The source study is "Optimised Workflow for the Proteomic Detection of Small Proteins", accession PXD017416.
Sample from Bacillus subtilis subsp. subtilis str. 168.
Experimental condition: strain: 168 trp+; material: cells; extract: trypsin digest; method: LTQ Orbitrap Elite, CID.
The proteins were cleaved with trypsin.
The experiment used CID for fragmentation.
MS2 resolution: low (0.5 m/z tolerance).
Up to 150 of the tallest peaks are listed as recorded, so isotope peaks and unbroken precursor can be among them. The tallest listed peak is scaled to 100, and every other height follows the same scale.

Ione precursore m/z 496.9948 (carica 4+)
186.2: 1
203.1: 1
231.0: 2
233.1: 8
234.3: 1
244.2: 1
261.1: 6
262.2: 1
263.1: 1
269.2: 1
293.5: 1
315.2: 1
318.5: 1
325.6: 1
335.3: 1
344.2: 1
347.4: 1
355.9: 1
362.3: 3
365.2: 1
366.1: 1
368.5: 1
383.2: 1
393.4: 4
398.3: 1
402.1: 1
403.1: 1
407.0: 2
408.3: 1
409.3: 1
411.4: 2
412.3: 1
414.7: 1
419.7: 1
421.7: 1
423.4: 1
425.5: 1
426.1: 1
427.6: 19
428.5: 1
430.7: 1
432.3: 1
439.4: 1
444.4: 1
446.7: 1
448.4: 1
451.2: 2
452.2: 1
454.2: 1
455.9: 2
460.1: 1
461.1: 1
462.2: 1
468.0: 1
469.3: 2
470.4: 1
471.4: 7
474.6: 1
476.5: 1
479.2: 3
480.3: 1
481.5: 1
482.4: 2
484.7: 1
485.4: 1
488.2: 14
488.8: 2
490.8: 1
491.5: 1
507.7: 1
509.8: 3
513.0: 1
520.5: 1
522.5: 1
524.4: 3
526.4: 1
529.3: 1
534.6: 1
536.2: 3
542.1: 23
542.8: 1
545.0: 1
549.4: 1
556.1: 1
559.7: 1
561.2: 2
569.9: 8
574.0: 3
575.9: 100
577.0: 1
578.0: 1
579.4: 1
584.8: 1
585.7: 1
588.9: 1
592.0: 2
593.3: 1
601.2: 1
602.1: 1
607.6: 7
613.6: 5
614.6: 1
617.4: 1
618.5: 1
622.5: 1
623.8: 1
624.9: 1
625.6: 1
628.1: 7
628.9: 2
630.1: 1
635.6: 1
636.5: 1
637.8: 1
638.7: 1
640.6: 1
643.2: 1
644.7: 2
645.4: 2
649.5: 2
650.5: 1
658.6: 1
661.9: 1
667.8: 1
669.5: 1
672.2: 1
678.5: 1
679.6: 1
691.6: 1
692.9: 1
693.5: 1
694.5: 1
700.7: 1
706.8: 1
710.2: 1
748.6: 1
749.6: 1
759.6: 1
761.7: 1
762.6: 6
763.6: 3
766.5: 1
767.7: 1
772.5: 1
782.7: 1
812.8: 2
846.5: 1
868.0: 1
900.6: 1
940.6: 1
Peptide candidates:
#1 FLTPDHQVFDAEHLMGK, 99%
Modifications: none | Precursor error: -0.6 ppm | Intensity explained: 47% | From protein: Inosine-5'-monophosphate dehydrogenase (guaB, P21879) | Protein's organism: Bacillus subtilis | Precursor neutral mass: 1983.950 Da
Identified fragments:
a2: 233.1
b2: 261.1
b3: 362.3
y7²⁺: 393.4
y12³⁺: 471.4
y13³⁺: 509.8
y9²⁺: 524.4
y14³⁺: 542.1
y15³⁺: 575.9